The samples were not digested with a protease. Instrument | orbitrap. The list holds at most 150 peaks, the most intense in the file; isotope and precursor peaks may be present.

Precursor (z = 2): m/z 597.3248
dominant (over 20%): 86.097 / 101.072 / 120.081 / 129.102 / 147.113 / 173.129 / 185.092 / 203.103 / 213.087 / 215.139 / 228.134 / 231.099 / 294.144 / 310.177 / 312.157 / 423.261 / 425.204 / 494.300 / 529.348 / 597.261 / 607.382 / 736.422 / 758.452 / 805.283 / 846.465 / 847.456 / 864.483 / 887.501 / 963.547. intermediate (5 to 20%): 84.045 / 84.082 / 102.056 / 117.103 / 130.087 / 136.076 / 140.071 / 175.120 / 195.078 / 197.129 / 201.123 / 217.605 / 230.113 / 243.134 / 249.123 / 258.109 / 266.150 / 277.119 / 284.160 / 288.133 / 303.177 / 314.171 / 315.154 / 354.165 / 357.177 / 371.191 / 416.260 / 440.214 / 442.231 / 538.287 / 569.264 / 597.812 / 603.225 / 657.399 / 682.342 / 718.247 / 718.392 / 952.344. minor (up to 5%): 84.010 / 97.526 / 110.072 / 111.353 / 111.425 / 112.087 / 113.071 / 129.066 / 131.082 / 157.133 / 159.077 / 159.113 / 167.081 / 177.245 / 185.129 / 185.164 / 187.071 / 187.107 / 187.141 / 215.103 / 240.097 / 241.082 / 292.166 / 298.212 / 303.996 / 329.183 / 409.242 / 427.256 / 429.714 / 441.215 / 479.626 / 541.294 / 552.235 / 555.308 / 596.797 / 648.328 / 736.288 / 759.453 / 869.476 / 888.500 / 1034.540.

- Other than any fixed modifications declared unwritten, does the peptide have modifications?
  None.

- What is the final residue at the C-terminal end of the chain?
  K, lysine.

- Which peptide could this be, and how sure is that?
    ETVQELAIYK	99%

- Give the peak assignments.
  y(1) at 147.113; y(2) at 310.177; y(3) at 423.261; y(4) at 494.300; y(5) at 607.382; y(6) at 736.422; y(7) at 864.483; y(8) at 963.547; b(2) at 231.099; y(1)-18 at 129.102; y(1)-17 at 130.087; y(2)-18 at 292.166; y(7)-18 at 846.465; y(7)-17 at 847.456; b(2)-18 at 213.087; b(3)-18 at 312.157; b(4)-18 at 440.214; b(6)-18 at 682.342; a(1) at 102.056; a(2) at 203.103; internal LA-28 at 157.133; internal TV-28 at 173.129; internal LA at 185.129; internal TV at 201.123; internal EL-28 at 215.139; internal VQ at 228.134; internal QE-28 at 230.113; internal QE-18 at 240.097; internal EL at 243.134; internal QE at 258.109; internal LAI at 298.212; internal ELA at 314.171; internal TVQ at 329.183; internal VQE at 357.177; internal QEL at 371.191; internal ELAI at 427.256; internal QELA at 442.231; immonium E-18 at 84.045; immonium K-17 at 84.082; immonium L/I at 86.097; immonium Q at 101.072; immonium Y at 136.076; b(4)-18 13C at 441.215
Looks chimeric with: GTFETQILQR (2+), giving b(2) at 159.077; y(1) at 175.120; y(2) at 303.177; y(3) at 416.260; y(4) at 529.348; y(6) at 758.452; y(7) at 887.501